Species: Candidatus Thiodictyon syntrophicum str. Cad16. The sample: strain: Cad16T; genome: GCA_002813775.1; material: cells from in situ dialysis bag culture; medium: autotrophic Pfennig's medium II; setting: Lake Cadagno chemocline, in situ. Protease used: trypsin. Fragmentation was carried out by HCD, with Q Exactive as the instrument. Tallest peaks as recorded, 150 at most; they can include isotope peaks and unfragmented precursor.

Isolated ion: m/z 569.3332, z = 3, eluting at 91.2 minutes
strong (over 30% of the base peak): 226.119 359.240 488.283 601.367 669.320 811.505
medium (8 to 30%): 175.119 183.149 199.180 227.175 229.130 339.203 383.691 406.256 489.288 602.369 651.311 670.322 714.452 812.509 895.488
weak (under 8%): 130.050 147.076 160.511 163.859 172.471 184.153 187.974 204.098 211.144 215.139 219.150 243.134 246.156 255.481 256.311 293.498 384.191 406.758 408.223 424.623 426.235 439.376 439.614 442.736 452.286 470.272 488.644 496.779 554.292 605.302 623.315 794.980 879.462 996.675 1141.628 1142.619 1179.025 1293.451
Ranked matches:
1. LLPQLSAGDPLLEIAR: 0.99
Elemental formula: C77H132N20O23; Precursor mass error: +0.2 ppm; Explained intensity: 75%; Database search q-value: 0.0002; Protein match: Citrate synthase (THSYN_12620, A0A2K8U803); Location: 330-345; Neutral mass: 1704.978 Da
Assignments:
y_1 175.119
int LP-CO 183.149
int LP-CO M+1 184.153
a_2 199.180
int LP 211.144
int LE-CO 215.139
int PQ 226.119
b_2 227.175
y_2-NH3 229.130
int LE 243.134
y_2 246.156
int LPQ 339.203
y_3 359.240
y_7 2+ 406.256
y_7 2+ M+1 406.758
int PQLS 426.235
b_4 452.286
y_4-H2O 470.272
y_4 488.283
y_4 M+1 489.288
int PQLSAG 554.292
y_5 601.367
y_5 M+1 602.369
y_6 714.452
y_7 811.505
y_7 M+1 812.509
b_9 895.488
y_11 1141.628